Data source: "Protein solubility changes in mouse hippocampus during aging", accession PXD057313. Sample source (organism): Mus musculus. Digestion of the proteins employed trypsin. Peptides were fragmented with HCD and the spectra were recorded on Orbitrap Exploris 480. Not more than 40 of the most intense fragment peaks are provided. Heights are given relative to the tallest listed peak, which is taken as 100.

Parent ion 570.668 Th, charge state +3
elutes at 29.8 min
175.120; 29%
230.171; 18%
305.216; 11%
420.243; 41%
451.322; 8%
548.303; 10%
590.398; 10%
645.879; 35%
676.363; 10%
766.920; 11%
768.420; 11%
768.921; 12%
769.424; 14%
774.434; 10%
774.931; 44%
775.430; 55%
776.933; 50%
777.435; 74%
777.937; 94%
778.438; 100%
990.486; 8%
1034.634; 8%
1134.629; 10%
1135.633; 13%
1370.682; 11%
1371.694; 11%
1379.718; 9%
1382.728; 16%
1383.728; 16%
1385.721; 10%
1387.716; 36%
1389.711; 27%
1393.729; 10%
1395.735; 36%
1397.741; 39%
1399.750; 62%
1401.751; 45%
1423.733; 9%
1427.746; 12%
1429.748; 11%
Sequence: (tmtpro)-DQQGQELK(tmtpro)R
ID confidence: 0.90
Explained intensity: 16%; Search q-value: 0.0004; Protein match: Oxidation resistance protein 1 (Oxr1, Q4KMM3); Residues: 478-486; Protein's organism: Mus musculus; Residues whose order the peaks leave open: G4-E6, L7-K8
Ions assigned:
y1 175.120
y6 1034.634
y8++ 645.879
b1 420.243
b2 548.303
b3 676.363
b6 990.486
y2-NH3 590.398
intact tag 305.216